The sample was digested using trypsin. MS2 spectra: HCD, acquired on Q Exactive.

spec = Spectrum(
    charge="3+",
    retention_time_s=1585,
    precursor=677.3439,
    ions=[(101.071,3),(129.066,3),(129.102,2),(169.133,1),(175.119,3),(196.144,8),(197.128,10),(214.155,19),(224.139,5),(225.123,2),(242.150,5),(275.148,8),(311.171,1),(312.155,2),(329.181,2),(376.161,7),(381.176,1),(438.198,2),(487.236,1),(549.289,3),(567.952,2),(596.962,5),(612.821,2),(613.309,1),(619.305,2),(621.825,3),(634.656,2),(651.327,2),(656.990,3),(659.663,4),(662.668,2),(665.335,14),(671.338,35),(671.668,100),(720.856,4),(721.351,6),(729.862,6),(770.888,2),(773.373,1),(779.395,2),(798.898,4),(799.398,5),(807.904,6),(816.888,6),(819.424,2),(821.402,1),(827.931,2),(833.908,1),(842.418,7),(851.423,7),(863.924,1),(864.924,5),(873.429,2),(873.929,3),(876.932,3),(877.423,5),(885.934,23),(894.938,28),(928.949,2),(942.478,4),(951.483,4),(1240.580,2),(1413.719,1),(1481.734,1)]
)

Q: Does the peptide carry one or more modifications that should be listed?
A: Yes. Modification list: dioxidation on W16.

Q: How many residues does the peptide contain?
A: Number of residues: 17.

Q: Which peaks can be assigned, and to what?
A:
m/z 175.119: y1
m/z 549.289: y3
m/z 275.148: y3^2+
m/z 487.236: y7^2+
m/z 621.825: y9^2+
m/z 729.862: y11^2+
m/z 779.395: y12^2+
m/z 807.904: y13^2+
m/z 851.423: y14^2+
m/z 567.952: y14^3+
m/z 894.938: y15^2+
m/z 596.962: y15^3+
m/z 951.483: y16^2+
m/z 634.656: y16^3+
m/z 242.150: b2
m/z 329.181: b3
m/z 1481.734: b14
m/z 819.424: b15^2+
m/z 376.161: y2-NH3
m/z 612.821: y9-H2O^2+
m/z 613.309: y9-NH3^2+
m/z 720.856: y11-H2O^2+
m/z 721.351: y11-NH3^2+
m/z 770.888: y12-NH3^2+
m/z 798.898: y13-H2O^2+
m/z 799.398: y13-NH3^2+
m/z 842.418: y14-H2O^2+
m/z 885.934: y15-H2O^2+
m/z 942.478: y16-H2O^2+
m/z 224.139: b2-H2O
m/z 225.123: b2-NH3
m/z 311.171: b3-H2O
m/z 312.155: b3-NH3
m/z 101.071: a1
m/z 214.155: a2
m/z 671.338: prec-H2O^3+
m/z 671.668: prec-NH3^3+

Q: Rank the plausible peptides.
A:
- QLSSGVSEIRHTADRW(+31.99)R (confidence 90%)